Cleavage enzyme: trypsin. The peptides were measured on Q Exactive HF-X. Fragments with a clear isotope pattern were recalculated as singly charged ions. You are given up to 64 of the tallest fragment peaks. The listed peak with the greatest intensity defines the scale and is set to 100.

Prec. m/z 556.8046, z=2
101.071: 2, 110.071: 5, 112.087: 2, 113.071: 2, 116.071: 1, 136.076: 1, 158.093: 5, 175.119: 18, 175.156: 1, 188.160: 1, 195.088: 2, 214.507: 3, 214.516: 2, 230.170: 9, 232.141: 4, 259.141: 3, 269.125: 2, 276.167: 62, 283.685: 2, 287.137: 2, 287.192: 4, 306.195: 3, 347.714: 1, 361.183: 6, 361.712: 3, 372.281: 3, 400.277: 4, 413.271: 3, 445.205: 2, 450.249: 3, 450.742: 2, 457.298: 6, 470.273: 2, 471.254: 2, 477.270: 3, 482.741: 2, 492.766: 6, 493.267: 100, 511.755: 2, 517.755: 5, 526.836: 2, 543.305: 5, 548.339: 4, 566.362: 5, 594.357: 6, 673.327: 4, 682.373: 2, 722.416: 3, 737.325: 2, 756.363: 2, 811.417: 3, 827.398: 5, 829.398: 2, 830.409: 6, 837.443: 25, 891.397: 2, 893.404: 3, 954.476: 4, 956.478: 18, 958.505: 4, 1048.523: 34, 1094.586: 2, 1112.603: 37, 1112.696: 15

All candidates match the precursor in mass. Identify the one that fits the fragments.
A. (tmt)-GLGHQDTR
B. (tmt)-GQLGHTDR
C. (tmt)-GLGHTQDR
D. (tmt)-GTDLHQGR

Chosen: A ((tmt)-GLGHQDTR). Matched fragment ions of the b and y series: 9 for A, 4 for B, 5 for C and 3 for D.

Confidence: 99%
Annotated peaks: y1 (175.119); y2 (276.167); b1 (287.192); b2 (400.277); b3 (457.298); b4 (594.357); b5 (722.416); b5^2 (361.712); b6 (837.443); y1-NH3 (158.093); y2-NH3 (259.141); a2 (372.281); a4 (566.362); prec (1112.603); Imm-Q (101.071); Imm-H (110.071); Imm-R-NH3 (112.087); tag ion (230.170)